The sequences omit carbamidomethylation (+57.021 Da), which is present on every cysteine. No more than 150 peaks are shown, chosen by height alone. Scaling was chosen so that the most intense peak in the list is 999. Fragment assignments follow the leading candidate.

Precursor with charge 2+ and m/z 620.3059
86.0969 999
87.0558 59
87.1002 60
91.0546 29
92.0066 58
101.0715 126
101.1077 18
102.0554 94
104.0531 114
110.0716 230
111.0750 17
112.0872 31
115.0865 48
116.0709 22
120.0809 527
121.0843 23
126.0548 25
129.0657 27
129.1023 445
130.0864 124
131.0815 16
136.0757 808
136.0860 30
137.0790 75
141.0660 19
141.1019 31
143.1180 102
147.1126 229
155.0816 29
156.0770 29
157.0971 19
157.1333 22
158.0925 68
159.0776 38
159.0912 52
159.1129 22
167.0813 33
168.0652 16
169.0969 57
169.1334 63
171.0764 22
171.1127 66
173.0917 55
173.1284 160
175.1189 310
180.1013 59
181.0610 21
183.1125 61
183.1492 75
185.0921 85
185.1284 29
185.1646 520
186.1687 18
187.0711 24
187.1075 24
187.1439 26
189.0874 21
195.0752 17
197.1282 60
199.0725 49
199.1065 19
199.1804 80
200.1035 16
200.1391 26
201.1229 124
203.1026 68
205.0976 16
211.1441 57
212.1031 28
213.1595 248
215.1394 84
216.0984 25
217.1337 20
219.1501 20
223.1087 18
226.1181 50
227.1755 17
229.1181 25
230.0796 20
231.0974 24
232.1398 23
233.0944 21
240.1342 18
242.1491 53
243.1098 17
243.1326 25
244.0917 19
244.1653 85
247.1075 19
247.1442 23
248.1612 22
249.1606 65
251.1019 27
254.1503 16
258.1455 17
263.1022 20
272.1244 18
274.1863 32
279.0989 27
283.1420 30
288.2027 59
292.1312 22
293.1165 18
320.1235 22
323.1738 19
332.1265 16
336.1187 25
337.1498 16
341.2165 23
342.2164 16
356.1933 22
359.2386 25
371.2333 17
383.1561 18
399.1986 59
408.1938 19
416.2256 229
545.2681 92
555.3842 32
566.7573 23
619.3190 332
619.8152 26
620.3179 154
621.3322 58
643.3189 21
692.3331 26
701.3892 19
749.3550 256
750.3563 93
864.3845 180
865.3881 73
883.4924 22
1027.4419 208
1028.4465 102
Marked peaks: [(175.12, "y1 +R"), (232.14, "y2 +G"), (416.23, "y4 +PS"), (545.27, "y5 +E"), (692.33, "y6 +F"), (749.36, "y7 +G"), (864.38, "y8 +D"), (1027.44, "y9 +Y"), (213.16, "b2 +VL"), (158.09, "y1-NH3"), (399.20, "y4-NH3"), (185.16, "a2"), (157.10, "PS-CO internal"), (167.08, "PS-H2O internal"), (185.09, "PS internal"), (205.10, "GF internal"), (251.10, "YD-CO internal"), (279.10, "YD internal"), (320.12, "DGF internal"), (336.12, "YDG internal"), (86.10, "immonium L/I"), (102.06, "immonium E"), (112.09, "immonium R-NH3"), (120.08, "immonium F"), (136.08, "immonium Y"), (87.10, "immonium L/I 13C"), (121.08, "immonium F 13C"), (137.08, "immonium Y 13C"), (186.17, "a2 13C"), (750.36, "y7 13C"), (865.39, "y8 13C"), (1028.45, "y9 13C")]
Candidate sequences:
1. VLYDGFEPSGR: 99%
Modified residues: none; Measured neutral mass: 1238.597 Da

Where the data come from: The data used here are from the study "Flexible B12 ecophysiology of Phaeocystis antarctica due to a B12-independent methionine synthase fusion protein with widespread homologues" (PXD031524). Organism: Phaeocystis antarctica. Tryptic digests of culture proteins; trap and C18 reverse-phase nano-LC (140 min gradient) on a Q Exactive Orbitrap, data-dependent top-10 MS2, label-free. enzyme=trypsin. Source instrument: Q Exactive.